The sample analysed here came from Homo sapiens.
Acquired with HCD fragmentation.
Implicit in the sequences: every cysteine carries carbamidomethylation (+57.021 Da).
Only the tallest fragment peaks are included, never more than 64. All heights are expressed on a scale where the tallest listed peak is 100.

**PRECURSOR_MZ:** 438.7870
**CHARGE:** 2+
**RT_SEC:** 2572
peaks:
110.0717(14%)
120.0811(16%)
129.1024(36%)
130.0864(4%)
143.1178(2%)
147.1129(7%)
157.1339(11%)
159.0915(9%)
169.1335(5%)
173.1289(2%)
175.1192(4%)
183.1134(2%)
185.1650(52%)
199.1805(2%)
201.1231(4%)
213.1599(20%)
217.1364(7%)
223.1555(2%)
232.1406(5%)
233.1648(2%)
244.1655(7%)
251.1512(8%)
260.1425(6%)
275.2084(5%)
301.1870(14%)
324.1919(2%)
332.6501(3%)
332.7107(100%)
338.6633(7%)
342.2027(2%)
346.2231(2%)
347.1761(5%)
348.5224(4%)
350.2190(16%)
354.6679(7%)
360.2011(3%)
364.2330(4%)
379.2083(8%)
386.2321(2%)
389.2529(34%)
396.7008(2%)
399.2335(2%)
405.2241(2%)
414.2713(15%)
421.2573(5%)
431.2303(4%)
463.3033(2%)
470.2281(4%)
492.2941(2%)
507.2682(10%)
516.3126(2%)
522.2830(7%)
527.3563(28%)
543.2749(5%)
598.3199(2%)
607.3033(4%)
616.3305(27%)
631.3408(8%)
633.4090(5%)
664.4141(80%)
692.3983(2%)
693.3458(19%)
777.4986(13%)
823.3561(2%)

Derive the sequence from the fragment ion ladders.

The precursor, m/z 438.7870 with charge state 2+, has neutral mass 875.559 Da.

Here is the y series, read from the C-terminus and starting from water plus a proton (19.018):
y1 147.1129: +128.0951 = K
y2 244.1655: +97.0526 = P
y3 301.1870: +57.0215 = G
y4 414.2713: +113.0843 = L/I
y5 527.3563: +113.0850 = L/I
y6 664.4141: +137.0578 = H
y7 777.4986: +113.0845 = L/I
From: last y ion; to: whole peptide (MH+); difference: 99.07 = V

b fragments, read from the N-terminus, starting with one proton (1.007):
b2 213.1599: +212.1526 = a gap that fits L/I + V (order open)
b3 350.2190: +137.0591 = H
b4 463.3033: +113.0843 = L/I
b6 633.4090: +170.1057 = a gap that fits A + V, or G + L/I (order open)
MH+ minus water minus the last b ion: 225.15 = a gap that fits K + P (order open)

Match: VLHLLGPK, calculated mass 875.559 Da. Caveat: nothing in these steps tells L from I.

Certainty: confident, 99%
Peaks accounted for: 147.1129 -> y_1, 244.1655 -> y_2, 301.1870 -> y_3, 414.2713 -> y_4, 527.3563 -> y_5, 664.4141 -> y_6, 332.7107 -> y_6^2, 777.4986 -> y_7, 389.2529 -> y_7^2, 213.1599 -> b_2, 350.2190 -> b_3, 463.3033 -> b_4, 633.4090 -> b_6, 129.1024 -> y_1-18, 130.0864 -> y_1-17, 185.1650 -> a_2, 223.1555 -> int(LH-28), 251.1512 -> int(LH), 364.2330 -> int(LHL), 421.2573 -> int(HLLG), 110.0717 -> immonium H